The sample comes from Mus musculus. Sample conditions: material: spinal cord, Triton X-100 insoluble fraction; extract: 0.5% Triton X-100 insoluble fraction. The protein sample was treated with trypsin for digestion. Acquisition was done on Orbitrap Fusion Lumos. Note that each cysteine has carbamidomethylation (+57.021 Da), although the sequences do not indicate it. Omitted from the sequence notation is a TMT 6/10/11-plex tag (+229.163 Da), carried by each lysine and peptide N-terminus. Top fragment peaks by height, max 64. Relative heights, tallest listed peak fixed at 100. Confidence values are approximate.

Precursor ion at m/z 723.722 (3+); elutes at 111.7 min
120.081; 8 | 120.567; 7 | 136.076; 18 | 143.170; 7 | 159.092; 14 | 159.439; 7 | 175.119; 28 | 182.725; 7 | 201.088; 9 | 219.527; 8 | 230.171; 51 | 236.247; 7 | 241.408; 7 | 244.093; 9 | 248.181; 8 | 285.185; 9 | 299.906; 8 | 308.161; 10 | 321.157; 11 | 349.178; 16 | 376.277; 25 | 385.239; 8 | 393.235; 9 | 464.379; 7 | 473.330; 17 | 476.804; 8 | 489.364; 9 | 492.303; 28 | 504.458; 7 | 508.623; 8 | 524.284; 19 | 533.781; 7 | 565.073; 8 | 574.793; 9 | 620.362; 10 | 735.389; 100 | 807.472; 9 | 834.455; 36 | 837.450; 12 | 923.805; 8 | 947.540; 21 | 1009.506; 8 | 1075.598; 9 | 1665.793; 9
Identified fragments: 175.119: y1 | 524.284: y4 | 837.450: y7 | 393.235: b1 | 492.303: b2 | 620.362: b3 | 735.389: b4 | 834.455: b5 | 947.540: b6 | 1075.598: b7 | 321.157: y2-NH3 | 201.088: int(AE) | 244.093: int(QD) | 136.076: Imm-Y | 230.171: intact tag
ID: YVQDVLQEQLAESVYR
Probability correct: 99%
Other contenders: none found
PTMs: only the fixed ones
Formula: C94[13C]4H154N23[15N]O31
Cleavages seen: 10 of 15
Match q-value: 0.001
Species: Mus musculus